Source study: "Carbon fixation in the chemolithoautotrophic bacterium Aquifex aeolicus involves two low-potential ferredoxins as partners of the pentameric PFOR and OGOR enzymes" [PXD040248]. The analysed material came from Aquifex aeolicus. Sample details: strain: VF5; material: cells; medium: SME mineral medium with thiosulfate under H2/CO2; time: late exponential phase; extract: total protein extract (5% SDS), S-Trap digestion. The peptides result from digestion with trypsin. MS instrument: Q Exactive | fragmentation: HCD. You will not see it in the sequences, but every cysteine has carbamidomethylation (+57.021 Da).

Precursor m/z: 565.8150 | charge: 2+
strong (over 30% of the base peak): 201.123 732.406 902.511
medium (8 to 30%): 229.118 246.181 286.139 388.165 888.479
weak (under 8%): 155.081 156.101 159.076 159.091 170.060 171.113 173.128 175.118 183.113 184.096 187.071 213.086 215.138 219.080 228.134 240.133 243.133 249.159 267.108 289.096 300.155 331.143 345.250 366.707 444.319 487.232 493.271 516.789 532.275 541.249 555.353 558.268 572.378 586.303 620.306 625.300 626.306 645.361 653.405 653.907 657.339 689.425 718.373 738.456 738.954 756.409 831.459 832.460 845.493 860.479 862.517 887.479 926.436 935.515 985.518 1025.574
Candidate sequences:
  DLGLCQVVVK (prob. 99%)
Elemental formula: C49H87N13O15S
Calculated monoisotopic mass: 1129.6165 Da
Mass error: -1.0 ppm
Backbone bonds with an ion: 7 of 9
Measured neutral mass: 1129.615 Da
Residues the ladder does not order: D1-L2, V9-K10
Explained peaks: 171.113: internal LG; 201.123: a(2)+; 228.134: internal QV; 229.118: b(2)+; 246.181: y(2)+; 286.139: b(3)+; 289.096: internal CQ; 331.143: internal GLC; 345.250: y(3)+; 366.707: y(6)++; 388.165: internal CQV; 444.319: y(4)+; 487.232: internal CQVV; 555.353: y(5)-NH3+; 572.378: y(5)+; 732.406: y(6)+; 845.493: y(7)+; 902.511: y(8)+